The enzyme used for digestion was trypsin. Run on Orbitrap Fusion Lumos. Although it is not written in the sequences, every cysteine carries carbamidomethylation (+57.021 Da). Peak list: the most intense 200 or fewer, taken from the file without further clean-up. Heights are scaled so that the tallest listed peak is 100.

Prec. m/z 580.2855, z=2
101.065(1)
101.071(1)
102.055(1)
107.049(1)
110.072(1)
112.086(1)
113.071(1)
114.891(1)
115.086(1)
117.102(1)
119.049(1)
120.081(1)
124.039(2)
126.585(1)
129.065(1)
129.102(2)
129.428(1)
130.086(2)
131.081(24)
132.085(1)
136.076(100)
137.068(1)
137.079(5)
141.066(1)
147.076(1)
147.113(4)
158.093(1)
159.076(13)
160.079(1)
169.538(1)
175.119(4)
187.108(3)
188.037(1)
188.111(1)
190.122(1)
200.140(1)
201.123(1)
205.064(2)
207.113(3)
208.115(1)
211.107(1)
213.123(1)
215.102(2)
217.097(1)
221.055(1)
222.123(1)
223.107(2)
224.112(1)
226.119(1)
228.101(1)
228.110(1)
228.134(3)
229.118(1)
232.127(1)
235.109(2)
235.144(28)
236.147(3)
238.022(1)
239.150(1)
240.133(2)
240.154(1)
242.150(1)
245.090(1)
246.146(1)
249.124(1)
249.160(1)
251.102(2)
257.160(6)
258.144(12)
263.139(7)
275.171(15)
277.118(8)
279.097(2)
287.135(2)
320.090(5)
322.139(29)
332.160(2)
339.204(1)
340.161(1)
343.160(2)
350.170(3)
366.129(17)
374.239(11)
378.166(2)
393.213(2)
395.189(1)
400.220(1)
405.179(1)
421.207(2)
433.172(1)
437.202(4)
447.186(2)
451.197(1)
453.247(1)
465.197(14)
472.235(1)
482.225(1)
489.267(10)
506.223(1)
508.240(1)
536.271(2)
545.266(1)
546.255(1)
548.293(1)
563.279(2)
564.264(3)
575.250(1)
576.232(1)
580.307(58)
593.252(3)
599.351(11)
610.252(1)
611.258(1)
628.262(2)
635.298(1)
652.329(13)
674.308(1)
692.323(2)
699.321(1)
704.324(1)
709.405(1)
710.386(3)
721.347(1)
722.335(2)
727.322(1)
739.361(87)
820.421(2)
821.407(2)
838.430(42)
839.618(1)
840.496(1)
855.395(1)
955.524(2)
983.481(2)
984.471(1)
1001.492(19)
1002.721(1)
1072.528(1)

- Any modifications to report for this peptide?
  No, none.

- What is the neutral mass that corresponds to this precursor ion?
  It comes to 1158.556 Da, via (m/z − 1.00728) × 2.

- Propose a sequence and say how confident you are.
  SAYVSYDVQK (confidence 0.99)

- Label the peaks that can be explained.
  Q immonium 101.071, y1-H2O 129.102, y1-NH3 130.086, a2 131.081, a2 13C 132.085, Y immonium 136.076, Y immonium 13C 137.079, b2-H2O 141.066, y1 147.113, b2 159.076, b2 13C 160.079, int VS 187.108, int VS 13C 188.111, int VQ-CO 200.140, int AY-CO 207.113, int AY-CO 13C 208.115, int DV 215.102, int SY-CO 223.107, int SY-CO 13C 224.112, int VQ 228.134, int AY 235.109, int YV-CO 235.144, int YV-CO 13C 236.147, int SY 251.102, y2-H2O 257.160, y2-NH3 258.144, int YV 263.139, y2 275.171, int YD 279.097, b3 322.139, int YVS-H2O 332.160, int DVQ 343.160, int YVS 350.170, int SYD 366.129, y3 374.239, int YDV 378.166, a4 393.213, b4 421.207, int VSYD 465.197, y4-NH3 472.235, y4 489.267, int YDVQ 506.223, b5 508.240, y5-NH3 635.298, y5 652.329, y6-H2O 721.347, y6-NH3 722.335, y6 739.361, y7-H2O 820.421, y7-NH3 821.407, y7 838.430, y8-H2O 983.481, y8-NH3 984.471, y8 1001.492, y9 1072.528

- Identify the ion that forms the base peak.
  At m/z 136.076 the ion is Y immonium, which denotes the immonium ion of tyrosine.

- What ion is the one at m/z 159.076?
  m/z: 159.076 | Ion: b2 | Description: the first 2 residues (SA), charge 1+

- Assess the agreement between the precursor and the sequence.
  Since the calculated m/z is 580.2851, the error works out to +0.6 ppm.

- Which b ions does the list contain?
  b2, b3, b4 and b5.